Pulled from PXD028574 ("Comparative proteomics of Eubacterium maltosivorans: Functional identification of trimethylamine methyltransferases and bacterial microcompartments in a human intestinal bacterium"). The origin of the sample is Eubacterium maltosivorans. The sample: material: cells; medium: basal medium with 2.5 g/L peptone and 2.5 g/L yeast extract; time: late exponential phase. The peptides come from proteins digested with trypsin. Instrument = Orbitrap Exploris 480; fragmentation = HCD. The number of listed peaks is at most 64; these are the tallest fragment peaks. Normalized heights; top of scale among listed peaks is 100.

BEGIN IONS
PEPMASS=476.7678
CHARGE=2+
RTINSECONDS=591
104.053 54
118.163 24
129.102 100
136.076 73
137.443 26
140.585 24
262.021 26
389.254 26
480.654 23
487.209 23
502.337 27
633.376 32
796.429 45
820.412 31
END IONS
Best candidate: GVYMINKK
Probability: 99%
Competing matches: n/a
Modified residues: none
Elemental formula: C43H73N11O11S
Calculated mass: 951.5212 Da
Precursor error: -0.1 ppm
Share of listed intensity explained: 67%
Bonds covered: 4 of 7
Order taken from the database: G1-V2, N6-K8
Fragment matches:
129.102 a2
136.076 Y immonium
104.053 M immonium
796.429 y6
633.376 y5
502.337 y4
389.254 y3